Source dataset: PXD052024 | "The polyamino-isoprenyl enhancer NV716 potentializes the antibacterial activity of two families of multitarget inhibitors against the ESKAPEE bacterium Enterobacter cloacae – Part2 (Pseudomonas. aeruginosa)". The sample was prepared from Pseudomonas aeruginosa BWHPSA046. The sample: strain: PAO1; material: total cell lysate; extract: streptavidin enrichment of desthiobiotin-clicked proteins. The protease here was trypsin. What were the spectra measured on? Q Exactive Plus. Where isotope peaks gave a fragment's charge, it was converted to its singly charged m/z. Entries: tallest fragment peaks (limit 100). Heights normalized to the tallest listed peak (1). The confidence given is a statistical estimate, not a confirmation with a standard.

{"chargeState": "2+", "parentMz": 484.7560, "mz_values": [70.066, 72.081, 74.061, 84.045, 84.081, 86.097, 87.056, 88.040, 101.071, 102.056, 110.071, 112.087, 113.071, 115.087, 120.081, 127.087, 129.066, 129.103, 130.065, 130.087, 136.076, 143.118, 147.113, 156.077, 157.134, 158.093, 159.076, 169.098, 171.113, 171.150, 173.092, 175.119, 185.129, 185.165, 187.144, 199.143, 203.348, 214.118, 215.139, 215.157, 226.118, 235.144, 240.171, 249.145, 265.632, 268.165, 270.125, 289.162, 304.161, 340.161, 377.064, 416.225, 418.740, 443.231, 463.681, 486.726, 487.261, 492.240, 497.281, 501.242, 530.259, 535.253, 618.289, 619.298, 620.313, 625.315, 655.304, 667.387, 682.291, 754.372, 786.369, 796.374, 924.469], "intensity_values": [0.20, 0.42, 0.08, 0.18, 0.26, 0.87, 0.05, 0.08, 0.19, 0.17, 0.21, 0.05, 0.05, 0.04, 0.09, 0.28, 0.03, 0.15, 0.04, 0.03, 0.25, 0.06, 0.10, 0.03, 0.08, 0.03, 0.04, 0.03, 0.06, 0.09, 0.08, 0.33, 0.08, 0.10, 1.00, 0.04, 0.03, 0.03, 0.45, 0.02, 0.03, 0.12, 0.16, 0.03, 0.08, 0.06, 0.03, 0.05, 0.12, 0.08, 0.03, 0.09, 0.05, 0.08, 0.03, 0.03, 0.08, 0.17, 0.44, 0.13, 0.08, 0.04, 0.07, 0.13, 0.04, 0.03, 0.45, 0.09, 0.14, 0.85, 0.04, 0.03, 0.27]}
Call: TIVYSTER (prob. 0.98)
Modified residues: none
Chemical formula: C42H69N11O15
Calculated mass: 967.4975 Da
Matched intensity: 52%
Bonds covered: 5 of 7
Protein match: Probable binding protein component of ABC iron transporter PA5217 (PA5217, Q9HTX3)
Protein's organism: Pseudomonas aeruginosa
Order taken from the database: T1-I2, S5-T6
Ion assignments:
ion	m/z
Imm-V	72.08
a(1)	74.06
Imm-E-H2O	84.05
Imm-L/I	86.10
Imm-E	102.06
Imm-R-NH3	112.09
Imm-Y	136.08
y(1)-NH3	158.09
y(1)	175.12
a(2)	187.14
b(2)	215.14
y(2)	304.16
y(4)	492.24
y(5)	655.30
y(6)	754.37